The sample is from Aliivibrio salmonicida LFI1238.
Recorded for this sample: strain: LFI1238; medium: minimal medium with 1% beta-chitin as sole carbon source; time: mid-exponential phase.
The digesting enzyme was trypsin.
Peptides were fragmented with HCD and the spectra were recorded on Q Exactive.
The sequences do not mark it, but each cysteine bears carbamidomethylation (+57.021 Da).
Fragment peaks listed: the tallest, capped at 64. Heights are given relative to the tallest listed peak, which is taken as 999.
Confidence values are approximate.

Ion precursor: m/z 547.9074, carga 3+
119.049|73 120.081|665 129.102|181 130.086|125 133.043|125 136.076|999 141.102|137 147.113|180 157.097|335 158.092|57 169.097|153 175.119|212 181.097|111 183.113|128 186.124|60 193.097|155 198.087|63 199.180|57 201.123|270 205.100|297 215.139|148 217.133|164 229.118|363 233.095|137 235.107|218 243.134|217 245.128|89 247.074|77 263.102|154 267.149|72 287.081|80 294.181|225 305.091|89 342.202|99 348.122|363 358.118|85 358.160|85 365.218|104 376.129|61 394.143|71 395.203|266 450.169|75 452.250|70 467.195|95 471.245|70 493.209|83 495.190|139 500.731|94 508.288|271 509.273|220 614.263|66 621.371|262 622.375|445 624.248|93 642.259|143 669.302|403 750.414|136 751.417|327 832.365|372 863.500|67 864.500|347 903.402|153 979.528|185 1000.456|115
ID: TMDFFPAYCGSAFK 0.99
Modified residues: only the fixed ones; Elemental formula: C76H104N16O21S2; Bond coverage: 12 of 13; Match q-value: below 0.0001
What each peak is:
120.081 immonium F
129.102 y1-H2O
130.086 y1-NH3
133.043 immonium C(cam)
136.076 immonium Y
141.102 internal-PA-CO
147.113 y1
169.097 internal-PA
183.113 y3^2
205.100 a2
217.133 internal-FP-CO
233.095 b2
235.107 internal-AY
245.128 internal-FP
247.074 internal-MD
263.102 internal-DF
287.081 internal-CGS-H2O
294.181 y2
305.091 internal-CGS
348.122 b3
365.218 y3
376.129 internal-CGSA
394.143 internal-MDF
452.250 y4
467.195 a4
495.190 b4
500.731 y9^2
509.273 y5
614.263 a5
624.248 b5-H2O
642.259 b5
669.302 y6
832.365 y7
903.402 y8
1000.456 y9
Probably co-isolated: LDLEILGYR (2+), giving y1 175.119, b2 229.118, b3 342.202, y3 395.203, b4 471.245, y4 508.288, y5 621.371, y6 750.414, y7 863.500